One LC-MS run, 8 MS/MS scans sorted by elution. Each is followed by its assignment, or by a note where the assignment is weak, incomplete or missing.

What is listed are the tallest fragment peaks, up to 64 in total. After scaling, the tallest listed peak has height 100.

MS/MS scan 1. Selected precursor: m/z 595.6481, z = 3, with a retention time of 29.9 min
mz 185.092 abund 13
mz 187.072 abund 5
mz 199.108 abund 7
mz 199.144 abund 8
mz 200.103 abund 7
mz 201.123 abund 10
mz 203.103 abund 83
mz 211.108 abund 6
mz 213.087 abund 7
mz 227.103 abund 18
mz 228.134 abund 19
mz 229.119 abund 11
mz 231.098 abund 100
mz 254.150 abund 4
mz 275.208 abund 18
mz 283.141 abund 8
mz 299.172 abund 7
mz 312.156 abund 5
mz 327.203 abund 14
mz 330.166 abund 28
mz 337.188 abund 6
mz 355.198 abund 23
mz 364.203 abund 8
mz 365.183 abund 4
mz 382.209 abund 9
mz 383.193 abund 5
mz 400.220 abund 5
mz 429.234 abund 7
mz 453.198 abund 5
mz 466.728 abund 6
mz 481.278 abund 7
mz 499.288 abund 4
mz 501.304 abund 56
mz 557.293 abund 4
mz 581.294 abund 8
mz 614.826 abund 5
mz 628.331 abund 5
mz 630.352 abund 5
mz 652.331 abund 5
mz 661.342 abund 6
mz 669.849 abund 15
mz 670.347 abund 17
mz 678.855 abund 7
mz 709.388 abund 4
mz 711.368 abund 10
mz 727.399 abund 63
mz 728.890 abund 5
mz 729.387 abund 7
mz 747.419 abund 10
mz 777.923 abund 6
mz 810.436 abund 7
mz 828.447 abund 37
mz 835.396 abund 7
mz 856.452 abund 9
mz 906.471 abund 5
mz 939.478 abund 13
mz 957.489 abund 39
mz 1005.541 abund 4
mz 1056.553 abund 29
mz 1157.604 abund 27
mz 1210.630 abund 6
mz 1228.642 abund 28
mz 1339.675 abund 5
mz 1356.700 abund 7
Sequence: TEVVQATVETPEPEKK
Probability correct: 99%
Lower-ranked matches: none in contention
Modified residues: none
Monoisotopic mass: 1783.9204 Da
Precursor error: +1.2 ppm
Share of listed intensity explained: 86%
Bond coverage: 12 of 15
Order not shown by the fragments: T1-E2, P13-E14
Matched peaks:
231.098: b2
203.103: a2
727.399: y6
501.304: y4
957.489: b9
828.447: b8
1056.553: y9
1228.642: y11
330.166: b3
1157.604: y10
355.198: y6-H2O^2
228.134: internal-VQ
275.208: y2
227.103: internal-PE
670.347: y12-NH3^2
669.849: y12-H2O^2
327.203: internal-VVQ
939.478: b9-H2O
229.119: internal-EV
201.123: internal-TV
711.368: b7-H2O
364.203: y6^2
199.144: internal-VV
581.294: internal-PEPEK
299.172: internal-VQA
810.436: b8-H2O
200.103: internal-QA
199.108: internal-TP
678.855: y12^2
429.234: b4
1356.700: y12
213.087: b2-H2O
1210.630: y11-H2O
211.108: internal-EV-H2O
777.923: y14^2
628.331: b6
630.352: y5
400.220: internal-VQAT
312.156: b3-H2O
1339.675: y12-NH3
453.198: internal-PEPE
614.826: y11^2
709.388: y6-H2O
557.293: b5

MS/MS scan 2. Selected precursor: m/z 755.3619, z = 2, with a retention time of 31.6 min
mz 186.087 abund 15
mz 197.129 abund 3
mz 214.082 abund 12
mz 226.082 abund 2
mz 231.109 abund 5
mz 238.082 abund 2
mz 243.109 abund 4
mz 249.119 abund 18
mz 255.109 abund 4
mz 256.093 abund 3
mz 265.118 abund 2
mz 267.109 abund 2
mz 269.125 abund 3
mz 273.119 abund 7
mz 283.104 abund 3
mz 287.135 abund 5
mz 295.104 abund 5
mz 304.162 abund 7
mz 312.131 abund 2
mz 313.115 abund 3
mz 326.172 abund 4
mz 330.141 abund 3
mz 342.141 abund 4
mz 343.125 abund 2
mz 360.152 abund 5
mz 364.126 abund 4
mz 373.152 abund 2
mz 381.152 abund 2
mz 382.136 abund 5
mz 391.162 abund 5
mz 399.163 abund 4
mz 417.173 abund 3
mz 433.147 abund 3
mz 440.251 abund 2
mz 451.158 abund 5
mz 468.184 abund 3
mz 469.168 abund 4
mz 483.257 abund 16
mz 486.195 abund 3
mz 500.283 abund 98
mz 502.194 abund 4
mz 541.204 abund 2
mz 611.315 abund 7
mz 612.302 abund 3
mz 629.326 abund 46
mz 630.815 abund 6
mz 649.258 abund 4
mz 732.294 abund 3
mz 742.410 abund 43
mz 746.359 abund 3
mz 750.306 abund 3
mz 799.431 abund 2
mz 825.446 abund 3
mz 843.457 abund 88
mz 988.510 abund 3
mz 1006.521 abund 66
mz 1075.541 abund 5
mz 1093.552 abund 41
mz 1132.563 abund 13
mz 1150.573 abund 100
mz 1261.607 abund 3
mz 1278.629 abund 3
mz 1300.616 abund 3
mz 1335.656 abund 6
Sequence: SSGQGSYTIEPVER
Probability correct: 99%
Lower-ranked matches: none in contention
Modified residues: none
Monoisotopic mass: 1508.7107 Da
Precursor error: -1.0 ppm
Share of listed intensity explained: 87%
Bond coverage: 10 of 13
Order not shown by the fragments: P11-V12, E13-R14
Matched peaks:
1150.573: y10
500.283: y4
843.457: y7
1006.521: y8
629.326: y5
742.410: y6
1093.552: y9
483.257: y4-NH3
186.087: internal-GQ
1132.563: y10-H2O
214.082: b3-H2O
273.119: internal-SGQ
611.315: y5-H2O
304.162: y2
1335.656: y12
630.815: y11-H2O^2
360.152: b4
287.135: y2-NH3
1075.541: y9-H2O
342.141: b4-H2O
326.172: internal-EPV
399.163: b5-H2O
243.109: internal-GQG
255.109: internal-SGQ-H2O
649.258: b7-H2O
746.359: p-H2O^2
750.306: b8-H2O
1261.607: y11-NH3
417.173: b5
1278.629: y11
486.195: b6-H2O
988.510: y8-H2O
330.141: internal-SGQG
612.302: y5-NH3
825.446: y7-H2O
197.129: internal-PV
265.118: internal-YT
343.125: b4-NH3

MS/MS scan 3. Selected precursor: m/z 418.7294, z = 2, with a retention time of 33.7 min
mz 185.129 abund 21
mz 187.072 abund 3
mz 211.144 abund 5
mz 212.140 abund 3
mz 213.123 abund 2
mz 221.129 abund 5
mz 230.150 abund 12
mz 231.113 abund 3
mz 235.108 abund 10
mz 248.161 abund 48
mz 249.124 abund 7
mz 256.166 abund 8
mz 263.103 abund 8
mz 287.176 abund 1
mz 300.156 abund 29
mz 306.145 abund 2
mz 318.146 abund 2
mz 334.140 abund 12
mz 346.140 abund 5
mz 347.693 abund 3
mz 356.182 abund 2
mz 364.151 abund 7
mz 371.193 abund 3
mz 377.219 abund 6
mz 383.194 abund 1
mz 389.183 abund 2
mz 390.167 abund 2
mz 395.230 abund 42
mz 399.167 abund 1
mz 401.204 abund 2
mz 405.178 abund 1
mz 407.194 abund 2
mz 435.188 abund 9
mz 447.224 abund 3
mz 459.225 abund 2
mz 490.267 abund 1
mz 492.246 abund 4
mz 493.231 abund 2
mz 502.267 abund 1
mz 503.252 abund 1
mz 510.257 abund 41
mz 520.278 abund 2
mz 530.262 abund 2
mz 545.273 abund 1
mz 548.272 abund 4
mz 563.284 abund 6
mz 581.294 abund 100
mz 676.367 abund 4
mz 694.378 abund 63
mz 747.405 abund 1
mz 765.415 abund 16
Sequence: AALADFTK
Probability correct: 99%
Lower-ranked matches: none in contention
Modified residues: none
Monoisotopic mass: 835.4440 Da
Precursor error: +0.3 ppm
Share of listed intensity explained: 92%
Bond coverage: 6 of 7
Order not shown by the fragments: T7-K8
Matched peaks:
581.294: y5
694.378: y6
248.161: y2
395.230: y3
510.257: y4
300.156: internal-LAD
185.129: internal-AL
765.415: y7
230.150: y2-H2O
334.140: internal-ADF
235.108: internal-DF-CO
435.188: internal-ADFT
256.166: b3
263.103: internal-DF
249.124: internal-FT
364.151: internal-DFT
563.284: y5-H2O
377.219: y3-H2O
221.129: internal-FT-CO
346.140: internal-DFT-H2O
676.367: y6-H2O
492.246: y4-H2O
447.224: internal-LADF
347.693: y6^2
371.193: internal-ALAD
231.113: internal-FT-H2O
187.072: internal-AD
493.231: y4-NH3
747.405: y7-H2O

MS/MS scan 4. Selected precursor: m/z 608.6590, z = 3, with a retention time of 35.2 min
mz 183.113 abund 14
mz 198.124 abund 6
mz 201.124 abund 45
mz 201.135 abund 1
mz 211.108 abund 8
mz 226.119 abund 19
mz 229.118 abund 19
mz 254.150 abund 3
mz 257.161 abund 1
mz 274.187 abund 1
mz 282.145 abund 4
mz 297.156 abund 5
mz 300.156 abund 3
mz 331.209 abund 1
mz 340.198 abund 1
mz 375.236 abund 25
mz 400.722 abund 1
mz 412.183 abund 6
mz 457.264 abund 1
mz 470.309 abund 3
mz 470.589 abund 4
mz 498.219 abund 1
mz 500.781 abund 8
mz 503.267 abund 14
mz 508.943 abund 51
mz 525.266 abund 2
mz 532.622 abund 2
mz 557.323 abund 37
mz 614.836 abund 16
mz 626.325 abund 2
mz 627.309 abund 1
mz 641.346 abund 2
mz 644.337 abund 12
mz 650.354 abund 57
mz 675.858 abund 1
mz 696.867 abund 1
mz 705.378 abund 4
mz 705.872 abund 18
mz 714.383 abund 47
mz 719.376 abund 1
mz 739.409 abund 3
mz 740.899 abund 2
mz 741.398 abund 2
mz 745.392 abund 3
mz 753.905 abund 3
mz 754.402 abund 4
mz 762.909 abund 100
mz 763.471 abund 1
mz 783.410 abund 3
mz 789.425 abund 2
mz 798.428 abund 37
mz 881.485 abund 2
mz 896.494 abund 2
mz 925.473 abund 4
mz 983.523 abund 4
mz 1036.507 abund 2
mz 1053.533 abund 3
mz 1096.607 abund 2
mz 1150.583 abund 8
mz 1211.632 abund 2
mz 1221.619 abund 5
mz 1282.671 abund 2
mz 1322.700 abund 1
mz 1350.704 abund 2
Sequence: EVAPQADLSIRPGDTVR
Probability correct: 99%
Lower-ranked matches: none in contention
Modified residues: none
Monoisotopic mass: 1822.9537 Da
Precursor error: +0.8 ppm
Share of listed intensity explained: 88%
Bond coverage: 12 of 16
Order not shown by the fragments: E1-V2, P12-D14, V16-R17
Matched peaks:
762.909: y14^2
650.354: y12^2
508.943: y14^3
714.383: y13^2
201.124: a2
798.428: y15^2
557.323: y10^2
375.236: y3
226.119: internal-PQ
229.118: b2
705.872: y13-NH3^2
614.836: y11^2
644.337: y6
500.781: y9^2
211.108: b2-H2O
198.124: internal-PQ-CO
412.183: internal-PQAD
297.156: internal-APQ
754.402: y14-NH3^2
705.378: y13-H2O^2
282.145: b3-H2O
983.523: y9-NH3
753.905: y14-H2O^2
470.309: internal-LSIR
783.410: y7-NH3
300.156: b3
896.494: y8-NH3
789.425: y15-H2O^2
1282.671: y12-NH3
1096.607: y10-NH3
532.622: y15^3
626.325: y6-H2O
1211.632: y11-NH3
525.266: b5
641.346: y12-H2O^2
457.264: y8^2
274.187: y2
257.161: y2-NH3
627.309: y6-NH3
400.722: y7^2

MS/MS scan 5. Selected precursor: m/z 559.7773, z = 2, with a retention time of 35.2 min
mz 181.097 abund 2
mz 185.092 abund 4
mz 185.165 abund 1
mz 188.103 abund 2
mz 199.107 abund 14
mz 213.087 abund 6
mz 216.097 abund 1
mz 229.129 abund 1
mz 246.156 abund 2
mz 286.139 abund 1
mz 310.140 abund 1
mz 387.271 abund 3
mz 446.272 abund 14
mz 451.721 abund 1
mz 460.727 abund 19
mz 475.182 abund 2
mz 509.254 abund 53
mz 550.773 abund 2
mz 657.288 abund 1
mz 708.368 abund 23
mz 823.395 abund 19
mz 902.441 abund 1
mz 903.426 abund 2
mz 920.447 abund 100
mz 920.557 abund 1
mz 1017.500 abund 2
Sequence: TPPDFDSIAR
Probability correct: 99%
Lower-ranked matches: none in contention
Modified residues: none
Monoisotopic mass: 1117.5404 Da
Precursor error: -0.3 ppm
Share of listed intensity explained: 96%
Bond coverage: 6 of 9
Order not shown by the fragments: F5-D6, S7-I8, A9-R10
Matched peaks:
920.447: y8
509.254: y9^2
708.368: y6
823.395: y7
460.727: y8^2
446.272: y4
199.107: b2
213.087: internal-PD
185.092: internal-PD-CO
246.156: y2
1017.500: y9
903.426: y8-NH3
550.773: p-H2O^2
475.182: internal-PDFD
181.097: b2-H2O
229.129: y2-NH3
902.441: y8-H2O
451.721: y8-H2O^2
310.140: internal-PPD

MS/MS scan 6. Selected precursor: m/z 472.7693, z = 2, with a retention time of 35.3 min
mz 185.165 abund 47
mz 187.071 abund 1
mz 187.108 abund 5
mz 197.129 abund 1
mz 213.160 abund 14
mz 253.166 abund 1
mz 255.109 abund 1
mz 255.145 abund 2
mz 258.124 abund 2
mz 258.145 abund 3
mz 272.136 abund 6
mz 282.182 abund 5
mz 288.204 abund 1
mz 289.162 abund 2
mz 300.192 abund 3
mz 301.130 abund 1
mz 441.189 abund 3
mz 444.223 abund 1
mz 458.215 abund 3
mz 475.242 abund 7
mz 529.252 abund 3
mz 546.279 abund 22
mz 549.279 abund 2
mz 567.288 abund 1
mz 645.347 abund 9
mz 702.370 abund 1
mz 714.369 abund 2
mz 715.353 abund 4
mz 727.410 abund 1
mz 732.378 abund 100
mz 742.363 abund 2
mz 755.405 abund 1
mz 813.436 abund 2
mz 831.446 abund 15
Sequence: IVSVAWNR
Probability correct: 99%
Lower-ranked matches: none in contention
Modified residues: none
Monoisotopic mass: 943.5240 Da
Precursor error: +0.1 ppm
Share of listed intensity explained: 93%
Bond coverage: 6 of 7
Order not shown by the fragments: N7-R8
Matched peaks:
732.378: y6
185.165: a2
546.279: y4
831.446: y7
213.160: b2
645.347: y5
475.242: y3
272.136: y2-NH3
282.182: b3-H2O
187.108: internal-VS
715.353: y6-NH3
458.215: y3-NH3
529.252: y4-NH3
300.192: b3
258.145: internal-SVA
258.124: internal-AW
714.369: y6-H2O
289.162: y2
813.436: y7-H2O
301.130: internal-WN
444.223: internal-SVAW

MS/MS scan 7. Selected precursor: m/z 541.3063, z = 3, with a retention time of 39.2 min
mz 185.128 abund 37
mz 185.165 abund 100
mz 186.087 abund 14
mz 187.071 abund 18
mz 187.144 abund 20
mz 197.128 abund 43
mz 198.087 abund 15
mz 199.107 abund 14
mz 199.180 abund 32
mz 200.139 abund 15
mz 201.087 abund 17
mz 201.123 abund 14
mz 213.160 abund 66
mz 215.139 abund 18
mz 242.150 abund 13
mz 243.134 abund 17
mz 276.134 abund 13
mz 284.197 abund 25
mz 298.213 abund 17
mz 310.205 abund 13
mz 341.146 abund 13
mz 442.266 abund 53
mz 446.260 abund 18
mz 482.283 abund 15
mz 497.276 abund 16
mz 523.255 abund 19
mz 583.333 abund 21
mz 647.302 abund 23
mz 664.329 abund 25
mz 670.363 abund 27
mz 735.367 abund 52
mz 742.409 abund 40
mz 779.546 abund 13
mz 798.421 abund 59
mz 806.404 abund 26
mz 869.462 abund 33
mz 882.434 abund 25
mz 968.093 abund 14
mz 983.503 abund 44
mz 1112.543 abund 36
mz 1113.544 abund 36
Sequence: LVALIENAGASTHLGR
Probability correct: 99%
Lower-ranked matches: none in contention
Modified residues: none
Monoisotopic mass: 1620.8948 Da
Precursor error: +1.4 ppm
Share of listed intensity explained: 42%
Bond coverage: 9 of 15
Order not shown by the fragments: L1-V2, G9-A10, H13-R16
Matched peaks:
185.165: a2
213.160: b2
798.421: y8
983.503: y10
1113.544: y11 M+1
1112.543: y11
869.462: y9
670.363: y6
284.197: b3
583.333: y5
298.213: internal-ALI
482.283: y4

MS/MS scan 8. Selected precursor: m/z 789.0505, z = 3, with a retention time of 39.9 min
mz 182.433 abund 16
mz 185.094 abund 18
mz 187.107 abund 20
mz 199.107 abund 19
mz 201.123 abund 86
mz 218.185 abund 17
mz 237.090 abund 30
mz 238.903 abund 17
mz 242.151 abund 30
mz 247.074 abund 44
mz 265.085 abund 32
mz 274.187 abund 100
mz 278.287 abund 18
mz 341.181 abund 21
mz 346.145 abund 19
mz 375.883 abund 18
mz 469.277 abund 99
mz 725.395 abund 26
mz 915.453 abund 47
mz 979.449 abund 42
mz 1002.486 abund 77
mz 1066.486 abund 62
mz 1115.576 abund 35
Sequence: SIVSPELM[Oxidation]NAQISGGTM[Oxidation]IDDVR
Probability correct: 60%
Lower-ranked matches: none in contention
Matched peaks:
274.187: y2
201.123: b2
1002.486: y10-CH4SO
1066.486: y10
915.453: y9-CH4SO
979.449: y9
1115.576: y11-CH4SO

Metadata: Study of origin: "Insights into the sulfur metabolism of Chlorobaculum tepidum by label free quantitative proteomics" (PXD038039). Source organism: Chlorobaculum tepidum TLS. Lysis in S-TRAP buffer, TCEP/IAA, S-TRAP digestion, C18 desalting; nanoLC (C18, 45 min gradient for globules, 180 min for cells) on Orbitrap Fusion Lumos, DDA, HCD. Recorded for this sample: material: extracellular sulfur globules; time: 40 hours post incubation. Protease: trypsin. The method of fragmentation was HCD.